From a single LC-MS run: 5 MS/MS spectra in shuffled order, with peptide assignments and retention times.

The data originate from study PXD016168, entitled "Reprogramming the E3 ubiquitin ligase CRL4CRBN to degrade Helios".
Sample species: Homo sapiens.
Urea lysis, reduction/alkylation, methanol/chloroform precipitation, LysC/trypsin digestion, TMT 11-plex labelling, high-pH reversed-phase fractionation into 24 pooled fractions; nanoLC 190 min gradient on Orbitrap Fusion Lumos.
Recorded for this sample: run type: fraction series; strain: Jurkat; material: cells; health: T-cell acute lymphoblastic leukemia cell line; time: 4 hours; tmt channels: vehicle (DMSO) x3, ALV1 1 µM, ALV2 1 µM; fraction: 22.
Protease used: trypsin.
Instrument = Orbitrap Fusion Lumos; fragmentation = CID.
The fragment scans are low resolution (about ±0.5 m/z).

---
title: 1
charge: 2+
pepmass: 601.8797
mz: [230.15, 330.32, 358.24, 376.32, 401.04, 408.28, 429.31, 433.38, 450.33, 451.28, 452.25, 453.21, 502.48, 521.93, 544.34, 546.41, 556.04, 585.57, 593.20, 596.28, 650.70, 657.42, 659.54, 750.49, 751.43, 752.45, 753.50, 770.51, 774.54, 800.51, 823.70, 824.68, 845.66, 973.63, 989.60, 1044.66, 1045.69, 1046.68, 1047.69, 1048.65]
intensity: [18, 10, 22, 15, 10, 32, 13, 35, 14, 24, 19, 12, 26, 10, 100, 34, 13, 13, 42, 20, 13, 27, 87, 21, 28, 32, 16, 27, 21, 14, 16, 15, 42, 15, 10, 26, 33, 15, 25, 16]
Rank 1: [TMT6plex]-QADIIGK[TMT6plex] [almost certain, 99%]
Assignments:
| m/z | ion |
|---|---|
| 544.34 | b3 |
| 659.54 | y4 |
| 845.66 | y6 |
| 593.20 | precursor-H2O(2+) |
| 433.38 | y2 |
| 546.41 | y3 |
| 752.45 | b5-H2O |
| 770.51 | b5 |
| 657.42 | b4 |
| 358.24 | b1 |
| 774.54 | y5 |
| 376.32 | y1 |
| 429.31 | b2 |
| 330.32 | a1 |
Eluted at 50.9 min

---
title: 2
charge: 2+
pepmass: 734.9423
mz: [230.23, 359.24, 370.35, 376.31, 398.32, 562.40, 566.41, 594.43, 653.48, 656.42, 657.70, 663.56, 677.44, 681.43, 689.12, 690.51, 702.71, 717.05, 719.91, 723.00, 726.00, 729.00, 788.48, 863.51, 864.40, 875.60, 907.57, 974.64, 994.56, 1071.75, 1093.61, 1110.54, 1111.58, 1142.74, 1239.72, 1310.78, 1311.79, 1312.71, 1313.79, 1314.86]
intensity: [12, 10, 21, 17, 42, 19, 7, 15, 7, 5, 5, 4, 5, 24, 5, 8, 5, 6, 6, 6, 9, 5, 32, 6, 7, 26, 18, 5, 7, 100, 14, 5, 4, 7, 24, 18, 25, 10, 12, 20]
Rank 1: [TMT6plex]-PAPVSPESVK[TMT6plex] [almost certain, 99%]
Assignments:
| m/z | ion |
|---|---|
| 1071.75 | y8 |
| 398.32 | b2 |
| 788.48 | y5 |
| 875.60 | y6 |
| 681.43 | b5 |
| 370.35 | a2 |
| 562.40 | y3 |
| 907.57 | b7 |
| 376.31 | y1 |
| 594.43 | b4 |
| 1093.61 | b9 |
| 359.24 | y1-NH3 |
| 726.00 | precursor-H2O(2+) |
| 1142.74 | y9 |
| 994.56 | b8 |
| 653.48 | a5 |
| 566.41 | a4 |
| 974.64 | y7 |
| 663.56 | b5-H2O |
Eluted at 57.7 min

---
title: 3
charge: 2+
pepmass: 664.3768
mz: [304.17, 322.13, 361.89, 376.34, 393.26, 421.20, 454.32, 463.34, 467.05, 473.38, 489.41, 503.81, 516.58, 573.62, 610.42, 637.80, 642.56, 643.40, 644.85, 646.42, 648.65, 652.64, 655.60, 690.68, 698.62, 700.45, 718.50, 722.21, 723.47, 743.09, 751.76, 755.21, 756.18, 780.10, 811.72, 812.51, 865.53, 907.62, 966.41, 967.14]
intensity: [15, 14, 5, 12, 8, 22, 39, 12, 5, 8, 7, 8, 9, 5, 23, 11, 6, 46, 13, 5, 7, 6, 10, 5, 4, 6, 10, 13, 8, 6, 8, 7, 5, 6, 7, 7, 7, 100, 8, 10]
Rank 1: SSFVPSLFSK[TMT6plex] [almost certain, 99%]
Assignments:
| m/z | ion |
|---|---|
| 907.62 | y6 |
| 454.32 | y6(2+) |
| 610.42 | y3 |
| 421.20 | b4 |
| 304.17 | b3-H2O |
| 322.13 | b3 |
| 463.34 | y2 |
| 376.34 | y1 |
| 718.50 | b7 |
| 655.60 | precursor-H2O(2+) |
| 393.26 | a4 |
| 503.81 | y7(2+) |
| 723.47 | y4 |
| 865.53 | b8 |
| 700.45 | b7-H2O |
Eluted at 142.3 min

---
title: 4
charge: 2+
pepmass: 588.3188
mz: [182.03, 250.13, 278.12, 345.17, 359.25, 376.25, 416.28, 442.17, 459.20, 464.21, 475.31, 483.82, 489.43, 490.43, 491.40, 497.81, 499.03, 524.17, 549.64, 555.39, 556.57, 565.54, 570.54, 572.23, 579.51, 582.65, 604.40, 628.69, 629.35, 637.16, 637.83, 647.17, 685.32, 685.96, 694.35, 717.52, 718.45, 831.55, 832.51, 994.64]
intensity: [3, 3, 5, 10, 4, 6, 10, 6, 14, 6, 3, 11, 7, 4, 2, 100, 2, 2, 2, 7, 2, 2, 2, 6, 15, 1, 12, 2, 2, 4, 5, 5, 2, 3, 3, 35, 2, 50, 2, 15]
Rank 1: [TMT6plex]-NFLINYY [almost certain, 99%]
Assignments:
| m/z | ion |
|---|---|
| 831.55 | b5 |
| 717.52 | b4 |
| 994.64 | b6 |
| 579.51 | precursor-H2O(2+) |
| 459.20 | y3 |
| 604.40 | b3 |
| 345.17 | y2 |
| 555.39 | y4-NH3 |
| 572.23 | y4 |
| 442.17 | y3-NH3 |
| 182.03 | y1 |
| 685.32 | y5 |
| 718.45 | b4 M+1 |
| 556.57 | y4-NH3 M+1 |
Eluted at 180.9 min

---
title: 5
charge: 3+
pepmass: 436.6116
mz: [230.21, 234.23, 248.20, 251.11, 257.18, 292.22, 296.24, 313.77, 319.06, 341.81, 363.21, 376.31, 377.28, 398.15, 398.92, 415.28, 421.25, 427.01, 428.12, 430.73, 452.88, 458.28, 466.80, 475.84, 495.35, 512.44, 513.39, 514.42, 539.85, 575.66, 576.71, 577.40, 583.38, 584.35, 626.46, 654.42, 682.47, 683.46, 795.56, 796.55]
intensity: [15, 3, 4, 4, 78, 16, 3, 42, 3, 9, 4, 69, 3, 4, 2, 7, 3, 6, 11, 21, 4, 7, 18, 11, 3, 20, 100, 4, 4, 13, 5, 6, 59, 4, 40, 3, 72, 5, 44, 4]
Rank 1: [TMT6plex]-PANAVLHK[TMT6plex] [almost certain, 99%]
Assignments:
| m/z | ion |
|---|---|
| 513.39 | y2 |
| 682.47 | b5 |
| 376.31 | y1 |
| 583.38 | b4 |
| 795.56 | b6 |
| 313.77 | y3(2+) |
| 626.46 | y3 |
| 430.73 | precursor-H2O(3+) |
| 512.44 | b3 |
| 466.80 | b7(2+) |
| 292.22 | b4(2+) |
| 341.81 | b5(2+) |
| 683.46 | b5 M+1 |
| 514.42 | y2 M+1 |
| 584.35 | b4 M+1 |
| 363.21 | y4(2+) |
| 377.28 | y1 M+1 |
Eluted at 35.3 min